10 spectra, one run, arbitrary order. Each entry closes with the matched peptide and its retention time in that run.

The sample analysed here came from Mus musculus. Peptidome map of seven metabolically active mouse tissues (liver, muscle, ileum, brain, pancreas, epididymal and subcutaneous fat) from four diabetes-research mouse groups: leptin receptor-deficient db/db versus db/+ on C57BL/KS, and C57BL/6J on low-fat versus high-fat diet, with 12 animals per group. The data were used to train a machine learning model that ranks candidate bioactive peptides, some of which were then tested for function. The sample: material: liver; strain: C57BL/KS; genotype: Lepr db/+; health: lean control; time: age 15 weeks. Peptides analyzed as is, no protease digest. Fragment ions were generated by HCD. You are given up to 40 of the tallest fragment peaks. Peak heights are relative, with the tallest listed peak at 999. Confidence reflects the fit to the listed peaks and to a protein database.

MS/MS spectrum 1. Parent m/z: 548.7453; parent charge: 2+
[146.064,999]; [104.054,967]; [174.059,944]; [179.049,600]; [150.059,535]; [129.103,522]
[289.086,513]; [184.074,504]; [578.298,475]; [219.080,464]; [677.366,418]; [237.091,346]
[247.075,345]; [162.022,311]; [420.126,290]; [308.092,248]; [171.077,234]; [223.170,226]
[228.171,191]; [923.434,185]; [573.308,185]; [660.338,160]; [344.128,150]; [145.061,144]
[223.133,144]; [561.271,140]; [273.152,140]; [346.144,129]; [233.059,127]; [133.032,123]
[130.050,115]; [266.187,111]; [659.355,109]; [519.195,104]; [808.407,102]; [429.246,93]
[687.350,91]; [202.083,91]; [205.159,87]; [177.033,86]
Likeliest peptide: (+42.01)-MDMVKVNSM
Match probability: 0.99
Other candidates: none
Peak assignments: M immonium at 104.054; a1 at 146.064; y1 at 150.059; b1 at 174.059; internal NS-H2O at 184.074; internal NS at 202.083; y2-H2O at 219.080; internal VK at 228.171; y2 at 237.091; internal DM at 247.075; b2 at 289.086; internal DMV at 346.144; b3 at 420.126; internal KVNS at 429.246; b4 at 519.195; y5-NH3 at 561.271; y5 at 578.298; y6-H2O at 659.355; y6-NH3 at 660.338; y6 at 677.366; y7 at 808.407; y8 at 923.434
Eluted at 83.5 min

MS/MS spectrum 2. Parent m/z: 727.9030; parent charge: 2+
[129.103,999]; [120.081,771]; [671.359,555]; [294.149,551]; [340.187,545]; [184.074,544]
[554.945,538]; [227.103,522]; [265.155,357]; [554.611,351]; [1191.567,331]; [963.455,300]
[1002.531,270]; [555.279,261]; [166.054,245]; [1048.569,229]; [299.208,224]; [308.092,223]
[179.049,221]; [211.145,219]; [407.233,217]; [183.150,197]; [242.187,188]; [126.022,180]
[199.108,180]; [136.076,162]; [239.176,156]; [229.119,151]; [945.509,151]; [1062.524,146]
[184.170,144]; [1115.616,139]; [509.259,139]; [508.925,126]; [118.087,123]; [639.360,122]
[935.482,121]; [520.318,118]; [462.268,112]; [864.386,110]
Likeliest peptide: IPELGPNDVLLKM(+15.99)
Match probability: 0.99
Other candidates: none
Peak assignments: y1 at 166.054; a2 at 183.150; b2 at 211.145; y2 at 294.149; b3 at 340.187; y3 at 407.233; y4 at 520.318; y12-CH4SO^2+ at 639.360; y12^2+ at 671.359; b9 at 935.482; y8 at 945.509; y9 at 1002.531; b10 at 1048.569; y10 at 1115.616
Eluted at 90.9 min

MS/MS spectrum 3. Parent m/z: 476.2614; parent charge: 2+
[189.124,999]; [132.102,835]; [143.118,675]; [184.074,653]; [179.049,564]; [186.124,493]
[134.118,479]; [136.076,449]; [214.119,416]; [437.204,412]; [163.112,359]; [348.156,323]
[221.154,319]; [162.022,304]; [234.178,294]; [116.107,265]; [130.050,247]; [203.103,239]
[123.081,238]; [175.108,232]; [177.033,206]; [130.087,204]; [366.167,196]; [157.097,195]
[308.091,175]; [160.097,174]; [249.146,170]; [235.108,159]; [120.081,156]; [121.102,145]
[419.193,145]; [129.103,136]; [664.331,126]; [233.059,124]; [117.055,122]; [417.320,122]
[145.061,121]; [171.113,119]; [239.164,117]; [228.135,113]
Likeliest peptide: TTYAINVGL
Match probability: 0.99
Other candidates: none
Peak assignments: y1 at 132.102; Y immonium at 136.076; y2-H2O at 171.113; a2 at 175.108; y2 at 189.124; b2 at 203.103; b3-H2O at 348.156; b3 at 366.167; b4-H2O at 419.193; b4 at 437.204; b6 at 664.331
Eluted at 85.3 min

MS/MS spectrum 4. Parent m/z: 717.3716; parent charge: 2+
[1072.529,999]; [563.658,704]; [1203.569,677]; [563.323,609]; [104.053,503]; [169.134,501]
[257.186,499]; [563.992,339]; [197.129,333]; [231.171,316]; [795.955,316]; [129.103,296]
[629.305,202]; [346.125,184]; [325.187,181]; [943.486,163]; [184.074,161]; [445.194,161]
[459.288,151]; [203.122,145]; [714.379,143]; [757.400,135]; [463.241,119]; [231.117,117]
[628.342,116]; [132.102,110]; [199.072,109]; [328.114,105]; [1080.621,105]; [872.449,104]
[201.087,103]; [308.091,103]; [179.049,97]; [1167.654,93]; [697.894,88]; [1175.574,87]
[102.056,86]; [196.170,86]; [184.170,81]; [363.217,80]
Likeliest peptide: (+42.01)-SSEVIRGTAEMVL
Match probability: 0.99
Other candidates: none
Peak assignments: a1 at 102.056; M immonium at 104.053; y1 at 132.102; b2-H2O at 199.072; y2 at 231.171; b3-H2O at 328.114; b3 at 346.125; b4 at 445.194; b9-H2O^2+ at 463.241; b6 at 714.379; b8 at 872.449; b9 at 943.486; b10 at 1072.529; a11 at 1175.574; b11 at 1203.569
Eluted at 97.4 min

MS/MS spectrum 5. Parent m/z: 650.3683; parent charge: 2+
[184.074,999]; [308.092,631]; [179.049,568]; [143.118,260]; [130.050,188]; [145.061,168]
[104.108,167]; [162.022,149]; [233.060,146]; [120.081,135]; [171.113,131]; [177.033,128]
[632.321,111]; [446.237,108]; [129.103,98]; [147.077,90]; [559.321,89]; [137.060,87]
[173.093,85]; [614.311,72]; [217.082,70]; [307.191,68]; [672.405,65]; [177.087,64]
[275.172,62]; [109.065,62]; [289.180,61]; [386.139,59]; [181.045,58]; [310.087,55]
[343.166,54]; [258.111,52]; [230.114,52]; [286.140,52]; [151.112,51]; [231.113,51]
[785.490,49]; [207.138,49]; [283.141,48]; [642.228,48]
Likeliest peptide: AVDTQLLLGNKQ
Match probability: 0.99
Other candidates: none
Peak assignments: y1-NH3 at 130.050; a2 at 143.118; y1 at 147.077; b2 at 171.113; y2 at 275.172; b3 at 286.140; y4 at 446.237; y5 at 559.321; y6 at 672.405; y7 at 785.490
Eluted at 47.5 min

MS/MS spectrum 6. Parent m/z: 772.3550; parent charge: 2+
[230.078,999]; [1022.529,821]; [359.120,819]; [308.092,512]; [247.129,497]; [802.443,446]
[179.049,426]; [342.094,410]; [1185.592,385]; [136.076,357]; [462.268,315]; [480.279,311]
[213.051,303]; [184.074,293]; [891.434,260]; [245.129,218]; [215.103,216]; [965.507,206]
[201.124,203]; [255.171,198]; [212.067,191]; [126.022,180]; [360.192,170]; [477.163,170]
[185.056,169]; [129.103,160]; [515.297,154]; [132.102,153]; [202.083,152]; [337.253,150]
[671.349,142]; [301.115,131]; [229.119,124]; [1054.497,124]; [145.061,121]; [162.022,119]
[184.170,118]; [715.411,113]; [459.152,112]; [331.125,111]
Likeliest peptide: DNEYGYSNRVVDL
Match probability: 0.99
Other candidates: none
Peak assignments: y1 at 132.102; Y immonium at 136.076; a2 at 202.083; b2-H2O at 212.067; b2-NH3 at 213.051; internal VD at 215.103; y2-H2O at 229.119; b2 at 230.078; y2 at 247.129; a3 at 331.125; b3-NH3 at 342.094; b3 at 359.120; y6 at 715.411; y7 at 802.443; y8 at 965.507; y9 at 1022.529; y10 at 1185.592
Eluted at 81.7 min

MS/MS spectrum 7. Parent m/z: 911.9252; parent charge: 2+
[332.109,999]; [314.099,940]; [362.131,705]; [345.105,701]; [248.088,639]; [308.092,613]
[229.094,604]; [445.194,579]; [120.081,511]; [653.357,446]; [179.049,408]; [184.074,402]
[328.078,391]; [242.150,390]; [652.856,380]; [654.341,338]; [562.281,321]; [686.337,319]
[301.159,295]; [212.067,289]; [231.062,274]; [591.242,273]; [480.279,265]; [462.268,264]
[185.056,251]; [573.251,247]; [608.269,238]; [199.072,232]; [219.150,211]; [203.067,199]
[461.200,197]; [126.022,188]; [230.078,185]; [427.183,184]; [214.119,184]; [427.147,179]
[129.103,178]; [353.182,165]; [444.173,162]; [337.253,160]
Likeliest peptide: DSELQLSTGNGLFVNND
Match probability: 0.99
Other candidates: none
Peak assignments: F immonium at 120.081; b2-H2O at 185.056; b2 at 203.067; internal VN at 214.119; internal NN at 229.094; y2-H2O at 230.078; y2-NH3 at 231.062; internal LQ at 242.150; y2 at 248.088; b3-H2O at 314.099; b3 at 332.109; y3-NH3 at 345.105; y3 at 362.131; b4-H2O at 427.183; y4-NH3 at 444.173; b4 at 445.194; y4 at 461.200; b5 at 573.251; y5-NH3 at 591.242; y5 at 608.269; b6 at 686.337
Eluted at 85.0 min

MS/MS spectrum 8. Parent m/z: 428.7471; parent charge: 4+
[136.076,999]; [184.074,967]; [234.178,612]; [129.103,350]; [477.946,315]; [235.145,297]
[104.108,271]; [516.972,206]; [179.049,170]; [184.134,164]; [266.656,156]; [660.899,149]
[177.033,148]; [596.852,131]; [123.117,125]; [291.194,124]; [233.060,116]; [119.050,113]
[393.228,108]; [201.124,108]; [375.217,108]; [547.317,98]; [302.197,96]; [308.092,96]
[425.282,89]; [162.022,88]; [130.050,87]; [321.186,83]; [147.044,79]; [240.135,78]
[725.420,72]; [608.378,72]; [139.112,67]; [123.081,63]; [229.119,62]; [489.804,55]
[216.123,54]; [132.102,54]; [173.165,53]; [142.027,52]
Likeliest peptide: YVEKVDELKKKYGI
Match probability: 0.99
Other candidates: none
Peak assignments: y1 at 132.102; Y immonium at 136.076; a2 at 235.145; y7^2+ at 425.282; y8^2+ at 489.804; y13^3+ at 516.972; y9^2+ at 547.317; y10^2+ at 596.852; y5 at 608.378; y11^2+ at 660.899; y12^2+ at 725.420
Eluted at 92.1 min

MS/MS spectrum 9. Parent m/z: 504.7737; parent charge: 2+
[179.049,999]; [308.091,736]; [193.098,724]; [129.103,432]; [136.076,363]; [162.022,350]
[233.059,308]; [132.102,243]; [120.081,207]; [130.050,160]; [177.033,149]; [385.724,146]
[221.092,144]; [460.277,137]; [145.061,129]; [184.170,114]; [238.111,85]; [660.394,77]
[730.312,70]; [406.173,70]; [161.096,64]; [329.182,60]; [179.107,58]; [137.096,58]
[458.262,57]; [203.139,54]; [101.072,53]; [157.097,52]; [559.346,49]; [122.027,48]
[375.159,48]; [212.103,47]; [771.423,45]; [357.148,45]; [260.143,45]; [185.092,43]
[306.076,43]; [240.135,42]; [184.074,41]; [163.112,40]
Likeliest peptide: GYQTVKEAL
Match probability: 0.99
Other candidates: none
Peak assignments: Q immonium at 101.072; y1 at 132.102; Y immonium at 136.076; a2 at 193.098; y2 at 203.139; b2 at 221.092; internal QTV at 329.182; y7-H2O^2+ at 385.724; internal TVKE at 458.262; y4 at 460.277; y5 at 559.346; y6 at 660.394; y7-NH3 at 771.423
Eluted at 27.3 min

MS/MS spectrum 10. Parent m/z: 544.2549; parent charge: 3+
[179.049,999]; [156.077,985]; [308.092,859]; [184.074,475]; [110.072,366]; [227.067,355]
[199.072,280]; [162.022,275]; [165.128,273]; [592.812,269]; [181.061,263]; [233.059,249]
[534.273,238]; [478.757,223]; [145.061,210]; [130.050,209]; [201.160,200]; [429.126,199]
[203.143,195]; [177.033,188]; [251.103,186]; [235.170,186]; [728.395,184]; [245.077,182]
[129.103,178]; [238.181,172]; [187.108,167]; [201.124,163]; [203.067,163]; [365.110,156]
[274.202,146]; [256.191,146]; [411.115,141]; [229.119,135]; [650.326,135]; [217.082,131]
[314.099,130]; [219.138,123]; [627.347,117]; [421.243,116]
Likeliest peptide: EDSDVEDLTKETLH
Match probability: 0.99
Other candidates: none
Peak assignments: H immonium at 110.072; y1 at 156.077; a2 at 217.082; b2-H2O at 227.067; b2 at 245.077; b3-H2O at 314.099; y7^2+ at 421.243; b4-H2O at 429.126; y8^2+ at 478.757; y9-H2O^2+ at 534.273; y10^2+ at 592.812; y5 at 627.347; y11^2+ at 650.326; y6 at 728.395
Eluted at 79.8 min